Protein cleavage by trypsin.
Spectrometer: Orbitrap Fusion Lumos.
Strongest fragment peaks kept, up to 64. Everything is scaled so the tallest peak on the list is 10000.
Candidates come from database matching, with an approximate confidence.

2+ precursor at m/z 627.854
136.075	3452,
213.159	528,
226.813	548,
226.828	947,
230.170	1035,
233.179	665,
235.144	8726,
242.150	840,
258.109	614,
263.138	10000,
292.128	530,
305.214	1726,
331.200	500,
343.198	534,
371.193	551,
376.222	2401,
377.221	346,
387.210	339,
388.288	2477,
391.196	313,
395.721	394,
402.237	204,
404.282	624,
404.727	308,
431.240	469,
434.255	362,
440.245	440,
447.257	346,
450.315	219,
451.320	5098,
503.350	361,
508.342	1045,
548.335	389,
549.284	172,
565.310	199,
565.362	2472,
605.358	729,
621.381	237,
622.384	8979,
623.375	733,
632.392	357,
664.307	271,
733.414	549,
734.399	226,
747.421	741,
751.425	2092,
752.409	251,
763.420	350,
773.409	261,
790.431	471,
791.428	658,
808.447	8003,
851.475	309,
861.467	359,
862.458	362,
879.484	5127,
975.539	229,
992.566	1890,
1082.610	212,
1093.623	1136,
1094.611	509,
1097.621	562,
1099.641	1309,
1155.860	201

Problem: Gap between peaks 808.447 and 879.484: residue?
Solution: For a gap of 71.037, the match is alanine (A), with residue mass 71.037.

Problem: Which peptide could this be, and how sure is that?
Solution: YVLAGEGNK[TMTpro] (99%)

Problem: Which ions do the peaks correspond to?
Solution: {"Y immonium": 136.08, "internal VL": 213.16, "a2": 235.14, "internal LAG": 242.15, "internal AGE": 258.11, "b2": 263.14, "cleaved tag": 305.21, "internal LAGE": 371.19, "b3": 376.22, "y5-H2O++": 395.72, "y5++": 404.73, "y6-H2O++": 431.24, "y6++": 440.25, "b4": 447.26, "y1": 451.32, "y2-NH3": 548.34, "y2": 565.36, "y3-NH3": 605.36, "y3": 622.38, "y4-H2O": 733.41, "y4-NH3": 734.40, "y4": 751.43, "y5-H2O": 790.43, "y5": 808.45, "y6-H2O": 861.47, "y6-NH3": 862.46, "y6": 879.48, "y7-NH3": 975.54, "y7": 992.57}

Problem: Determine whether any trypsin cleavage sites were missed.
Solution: Count: 0.

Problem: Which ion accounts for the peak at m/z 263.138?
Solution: The ion observed at m/z 263.138 is b2. It represents the first 2 residues (YV), charge 1+.

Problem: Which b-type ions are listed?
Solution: b2, b3 and b4.